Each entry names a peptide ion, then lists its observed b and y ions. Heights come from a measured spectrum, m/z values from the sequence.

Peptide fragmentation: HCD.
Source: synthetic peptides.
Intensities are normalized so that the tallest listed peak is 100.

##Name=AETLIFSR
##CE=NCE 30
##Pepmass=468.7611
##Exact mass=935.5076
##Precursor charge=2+
175.119=9% = y1
201.087=49% = b2
261.655=2% = y4^2
262.151=11% = y2
302.135=21% = b3
318.197=1% = y5^2
368.721=1% = y6^2
409.219=66% = y3
415.219=4% = b4
522.303=100% = y4
528.303=1% = b5
635.388=44% = y5
736.435=100% = y6
865.478=4% = y7

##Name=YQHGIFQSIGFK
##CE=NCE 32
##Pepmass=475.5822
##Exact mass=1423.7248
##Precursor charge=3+
147.113=65% = y1
292.129=10% = b2
294.181=21% = y2
351.203=100% = y3
429.188=21% = b3
464.287=44% = y4
486.210=36% = b4
551.319=97% = y5
599.294=66% = b5
679.377=30% = y6
746.362=29% = b6
826.446=17% = y7

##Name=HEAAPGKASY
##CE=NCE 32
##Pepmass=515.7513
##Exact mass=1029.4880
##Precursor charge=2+
182.081=28% = y1
267.109=100% = b2
269.113=37% = y2
311.663=2% = y6^2
338.146=27% = b3
340.150=4% = y3
346.180=6% = b7^2
347.182=1% = y7^2
381.698=40% = b8^2
409.183=84% = b4
425.214=28% = b9^2
468.245=8% = y4
506.236=5% = b5
525.267=5% = y5
563.257=34% = b6
622.320=86% = y6
691.352=13% = b7
693.357=15% = y7
762.389=6% = b8
764.394=23% = y8
849.421=1% = b9
893.436=14% = y9

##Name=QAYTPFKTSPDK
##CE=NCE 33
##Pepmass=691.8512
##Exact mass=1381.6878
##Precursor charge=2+
147.113=11% = y1
200.103=28% = b2
262.140=9% = y2
359.193=31% = y3
363.166=23% = b3
446.225=20% = y4
460.248=25% = y8^2
510.772=11% = y9^2
547.272=21% = y5
592.303=3% = y10^2
618.798=3% = b11^2
675.367=16% = y6
822.436=12% = y7
919.488=100% = y8
1020.536=26% = y9
1183.599=24% = y10
1254.636=4% = y11

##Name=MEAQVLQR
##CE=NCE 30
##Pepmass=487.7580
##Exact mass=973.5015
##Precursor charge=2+
175.119=11% = y1
261.090=43% = b2
303.178=10% = y2
322.198=1% = y5^2
332.127=11% = b3
357.716=1% = y6^2
416.262=26% = y3
460.186=4% = b4
515.330=32% = y4
559.254=2% = b5
643.389=27% = y5
672.339=1% = b6
714.426=100% = y6
843.468=34% = y7

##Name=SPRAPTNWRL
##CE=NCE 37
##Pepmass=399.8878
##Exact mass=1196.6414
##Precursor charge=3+
132.102=14% = y1
171.100=6% = b3^2
185.092=4% = b2
206.619=9% = b4^2
255.145=4% = b5^2
288.203=30% = y2
341.193=74% = b3
412.230=100% = b4
474.282=55% = y3
555.812=8% = y9^2
588.325=62% = y4
610.331=10% = b6
689.373=20% = y5
724.374=4% = b7
786.426=6% = y6
857.463=6% = y7

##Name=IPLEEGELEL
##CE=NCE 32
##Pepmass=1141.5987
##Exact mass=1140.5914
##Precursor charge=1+
211.144=58% = b2
261.145=3% = y2
324.228=15% = b3
453.271=41% = b4
582.313=33% = b5
639.335=17% = b6
768.377=100% = b7
881.461=21% = b8
1010.504=21% = b9
1028.515=17% = y9

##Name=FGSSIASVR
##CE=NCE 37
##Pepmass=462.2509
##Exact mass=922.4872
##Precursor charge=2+
175.119=39% = y1
205.097=58% = b2
216.632=1% = y4^2
274.187=7% = y2
292.129=7% = b3
361.219=25% = y3
379.161=1% = b4
432.257=100% = y4
492.245=1% = b5
545.341=38% = y5
632.373=37% = y6
719.405=46% = y7
776.426=74% = y8

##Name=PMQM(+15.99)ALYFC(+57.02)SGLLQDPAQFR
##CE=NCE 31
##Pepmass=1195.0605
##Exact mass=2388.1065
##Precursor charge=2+
175.119=8% = y1
229.101=6% = b2
322.187=6% = y2
357.159=24% = b3
450.246=3% = y3
504.194=14% = b4
575.232=23% = b5
618.336=100% = y5
688.316=20% = b6
733.363=13% = y6
851.379=10% = b7
861.421=9% = y7
974.505=12% = y8
998.447=4% = b8
1087.589=4% = y9
1144.611=9% = y10
1231.643=14% = y11
1391.674=16% = y12
1415.616=1% = b12
1538.742=19% = y13
1701.805=10% = y14
1814.889=2% = y15
1885.927=1% = y16

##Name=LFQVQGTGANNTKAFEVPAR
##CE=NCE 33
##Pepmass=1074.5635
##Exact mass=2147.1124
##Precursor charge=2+
175.119=47% = y1
261.160=31% = b2
343.209=91% = y3
389.218=100% = b3
442.277=37% = y4
488.287=30% = b4
571.320=17% = y5
718.388=14% = y6
789.425=67% = y7
830.924=18% = y16^2
917.520=11% = y8
1018.568=28% = y9
1132.611=16% = y10
1246.654=29% = y11
1317.691=12% = y12
1374.712=45% = y13
1532.782=46% = y15

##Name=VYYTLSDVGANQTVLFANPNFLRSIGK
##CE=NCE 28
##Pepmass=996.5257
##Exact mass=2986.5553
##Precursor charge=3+
147.113=3% = y1
204.134=8% = y2
263.139=59% = b2
317.218=2% = y3
404.250=3% = y4
426.202=18% = b3
516.303=6% = y9^2
527.250=18% = b4
560.352=5% = y5
573.325=4% = y10^2
608.844=4% = y11^2
640.334=9% = b5
673.436=4% = y6
682.378=4% = y12^2
727.366=2% = b6
738.920=4% = y13^2
788.454=3% = y14^2
820.504=2% = y7
838.978=5% = y15^2
842.393=7% = b7
903.007=4% = y16^2
934.547=2% = y8
941.461=3% = b8
960.029=11% = y17^2
995.547=17% = y18^2
998.483=2% = b9
1024.058=79% = y19^2
1031.600=34% = y9
1069.520=2% = b10
1073.592=40% = y20^2
1131.105=32% = y21^2
1145.643=19% = y10
1174.621=100% = y22^2
1216.680=17% = y11
1231.164=30% = y23^2
1281.687=37% = y24^2
1292.663=1% = b23^2
1363.219=19% = y25^2
1363.748=49% = y12
1444.751=3% = y26^2
1476.832=16% = y13
1575.901=6% = y14
1676.948=4% = y15

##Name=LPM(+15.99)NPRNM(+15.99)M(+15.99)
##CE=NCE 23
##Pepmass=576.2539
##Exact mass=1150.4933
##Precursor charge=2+
166.053=5% = y1
211.144=5% = b2
313.089=2% = y2
358.180=3% = b3
427.132=3% = y3
471.186=18% = y7^2
472.222=10% = b4
493.731=5% = b8^2
519.712=100% = y8^2
583.233=1% = y4
680.285=17% = y5
725.376=2% = b6
794.328=11% = y6
839.419=2% = b7
941.364=12% = y7
986.455=3% = b8
1038.417=1% = y8

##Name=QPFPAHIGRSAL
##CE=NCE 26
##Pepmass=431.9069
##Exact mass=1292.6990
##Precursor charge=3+
132.102=4% = y1
308.692=2% = y6^2
377.222=33% = y7^2
412.741=13% = y8^2
461.267=100% = y9^2
503.294=35% = y5
534.801=33% = y10^2
583.327=2% = y11^2
616.378=38% = y6
753.437=8% = y7
824.474=5% = y8